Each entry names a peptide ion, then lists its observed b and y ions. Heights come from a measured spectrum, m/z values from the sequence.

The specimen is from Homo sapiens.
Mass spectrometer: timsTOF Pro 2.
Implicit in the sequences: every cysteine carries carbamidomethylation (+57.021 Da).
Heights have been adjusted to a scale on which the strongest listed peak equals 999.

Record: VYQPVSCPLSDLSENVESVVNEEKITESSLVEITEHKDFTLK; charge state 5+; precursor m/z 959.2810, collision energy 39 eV
263.139 416 b2
391.198 999 b3
508.313 272 y4
509.272 516 y8(2+)
587.319 466 b5
674.351 427 b6
834.381 627 b7
873.967 688 y15(2+)
888.494 278 y7
931.434 522 b8
1044.518 278 b9
1045.554 500 y18(2+)
1118.584 416 y9
1246.577 111 b11
1359.661 394 b12
1360.711 216 y11
1446.693 494 b13
1575.736 228 b14

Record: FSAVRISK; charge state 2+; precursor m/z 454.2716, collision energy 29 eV
503.330 162 y4
561.314 447 b5
602.398 519 y5
673.436 764 y6
674.398 497 b6
760.468 999 y7
761.430 469 b7

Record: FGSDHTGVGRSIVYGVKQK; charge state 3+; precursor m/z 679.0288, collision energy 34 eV
275.171 955 y2
544.215 771 b5
559.356 323 y5
617.867 507 y11(2+)
645.263 397 b6
657.333 970 b13(2+)
667.401 66 y12(2+)
695.912 654 y13(2+)
722.420 279 y6
746.436 382 y14(2+)
767.376 757 b15(2+)
814.965 999 y15(2+)
944.505 566 y18(2+)
944.987 566 b18(2+)
1014.475 485 b10
1214.591 330 b12
1313.660 713 b13

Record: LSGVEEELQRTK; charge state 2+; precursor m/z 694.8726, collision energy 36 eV
258.145 999 b3
404.262 477 y3
532.320 731 y4
645.404 425 y5
744.341 492 b7
774.447 455 y6
857.425 559 b8
903.489 164 y7
1032.532 731 y8
1141.585 291 b10
1188.622 470 y10
1242.632 350 b11

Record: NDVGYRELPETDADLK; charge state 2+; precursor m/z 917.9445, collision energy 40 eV
260.197 93 y2
375.224 639 y3
446.261 494 y4
662.336 793 y6
791.378 103 y7
888.431 474 y8
947.458 741 b8
1001.515 773 y9
1389.628 999 b12

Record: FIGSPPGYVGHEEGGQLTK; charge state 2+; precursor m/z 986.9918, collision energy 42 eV
261.160 896 b2
361.245 999 y3
819.404 919 b8
1055.512 597 y10
1241.595 103 b12
1370.638 758 b13
1471.718 517 y14
1568.770 299 y15

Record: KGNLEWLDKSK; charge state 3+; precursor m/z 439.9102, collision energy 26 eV
295.679 541 y5(2+)
362.240 814 y3
388.719 575 y6(2+)
413.251 487 b4
477.267 999 y4
542.293 395 b5
590.351 692 y5
595.314 575 y10(2+)
728.373 526 b6
776.430 258 y6
905.473 44 y7
956.484 322 b8

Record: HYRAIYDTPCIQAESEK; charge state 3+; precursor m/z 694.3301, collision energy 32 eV
276.155 647 y2
301.130 508 b2
363.187 433 y3
402.709 808 y7(2+)
402.711 999 b6(2+)
460.225 653 b7(2+)
492.230 722 y4
510.749 964 b8(2+)
531.250 820 y9(2+)
559.275 641 b9(2+)
563.267 485 y5
581.774 508 y10(2+)
639.288 289 y11(2+)
639.290 485 b10(2+)
691.326 497 y6
695.832 572 b11(2+)
759.862 566 b12(2+)
795.380 485 b13(2+)
804.410 456 y7
804.415 445 b6
859.901 543 b14(2+)
919.442 341 b7
964.440 364 y8
967.939 728 b16(2+)
972.462 508 y16(2+)
1020.490 456 b8
1061.493 462 y9
1162.541 612 y10
1277.573 329 b10

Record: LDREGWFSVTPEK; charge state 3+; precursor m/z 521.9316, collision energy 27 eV
276.155 771 y2
287.166 467 y5(2+)
373.208 473 y3
379.185 859 b6(2+)
404.216 549 y7(2+)
474.256 555 y4
496.235 678 b8(2+)
514.262 567 b4
571.283 765 b5
573.324 637 y5
596.293 602 b10(2+)
644.820 263 b11(2+)
660.356 999 y6
668.338 286 y11(2+)
725.852 526 y12(2+)
757.363 491 b6
807.425 304 y7
904.431 345 b7
991.463 596 b8
1090.532 403 b9